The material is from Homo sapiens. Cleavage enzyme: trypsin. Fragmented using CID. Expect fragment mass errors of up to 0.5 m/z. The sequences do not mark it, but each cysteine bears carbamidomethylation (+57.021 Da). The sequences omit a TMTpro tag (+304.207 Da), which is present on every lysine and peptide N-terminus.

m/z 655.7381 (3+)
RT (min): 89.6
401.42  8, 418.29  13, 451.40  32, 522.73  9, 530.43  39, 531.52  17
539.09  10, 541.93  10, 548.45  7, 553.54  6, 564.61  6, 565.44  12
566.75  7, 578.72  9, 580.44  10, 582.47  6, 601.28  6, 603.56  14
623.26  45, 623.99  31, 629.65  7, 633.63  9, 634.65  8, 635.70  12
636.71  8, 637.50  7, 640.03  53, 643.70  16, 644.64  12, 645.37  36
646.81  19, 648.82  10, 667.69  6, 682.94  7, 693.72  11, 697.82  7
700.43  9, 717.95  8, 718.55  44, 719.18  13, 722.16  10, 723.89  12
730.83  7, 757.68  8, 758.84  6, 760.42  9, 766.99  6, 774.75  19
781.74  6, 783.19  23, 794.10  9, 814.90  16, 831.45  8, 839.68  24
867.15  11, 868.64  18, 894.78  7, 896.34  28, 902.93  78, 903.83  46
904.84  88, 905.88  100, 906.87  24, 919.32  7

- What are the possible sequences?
  #1 LLLKEDDELIR | high

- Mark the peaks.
  401.42 y3 | 418.29 b1 | 530.43 y4 | 539.09 b4^2+ | 603.56 b5^2+ | 645.37 y5 | 717.95 y9^2+ | 760.42 y6 | 783.19 b8^2+ | 839.68 b9^2+ | 896.34 b10^2+